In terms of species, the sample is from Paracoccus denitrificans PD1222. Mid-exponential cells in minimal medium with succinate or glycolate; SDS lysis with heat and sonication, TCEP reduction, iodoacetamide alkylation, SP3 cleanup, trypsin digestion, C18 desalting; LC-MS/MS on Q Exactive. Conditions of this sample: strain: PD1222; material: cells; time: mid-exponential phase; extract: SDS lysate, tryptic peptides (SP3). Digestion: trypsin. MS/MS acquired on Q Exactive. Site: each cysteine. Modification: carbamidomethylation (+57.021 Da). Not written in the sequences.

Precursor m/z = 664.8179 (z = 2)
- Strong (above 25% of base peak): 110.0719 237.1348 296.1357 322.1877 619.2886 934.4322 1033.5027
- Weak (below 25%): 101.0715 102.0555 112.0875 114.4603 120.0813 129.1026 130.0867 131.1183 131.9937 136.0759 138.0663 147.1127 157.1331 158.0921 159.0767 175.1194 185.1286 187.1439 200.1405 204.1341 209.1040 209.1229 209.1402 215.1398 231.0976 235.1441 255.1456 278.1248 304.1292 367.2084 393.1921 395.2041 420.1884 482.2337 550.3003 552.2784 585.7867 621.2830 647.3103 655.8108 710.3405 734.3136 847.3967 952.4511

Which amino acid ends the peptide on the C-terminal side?
R = arginine.

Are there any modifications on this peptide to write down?
No, there is none to report.

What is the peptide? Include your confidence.
* SAHVSIDPESMR (high)

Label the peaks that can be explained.
y_1 +R: 175.12
y_3 +SM: 393.19
y_5 +PE: 619.29
y_6 +D: 734.31
y_7 +I: 847.40
y_8 +S: 934.43
y_9 +V: 1033.50
y_10++ +H: 585.79
b_2 +SA: 159.08
b_3 +H: 296.14
b_4 +V: 395.20
b_5 +S: 482.23
y_1-NH3: 158.09
b_3-H2O: 278.12
a_4: 367.21
precursor-H2O++: 655.81
internal-AH: 209.10
internal-HV-CO: 209.14
internal-HV: 237.13
Imm-E: 102.06
Imm-H: 110.07
Imm-R-NH3: 112.09

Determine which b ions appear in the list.
b2, b3, b4 and b5.

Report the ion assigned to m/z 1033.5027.
m/z 1033.5027: y_9, the last 9 residues (VSIDPESMR), charge 1+.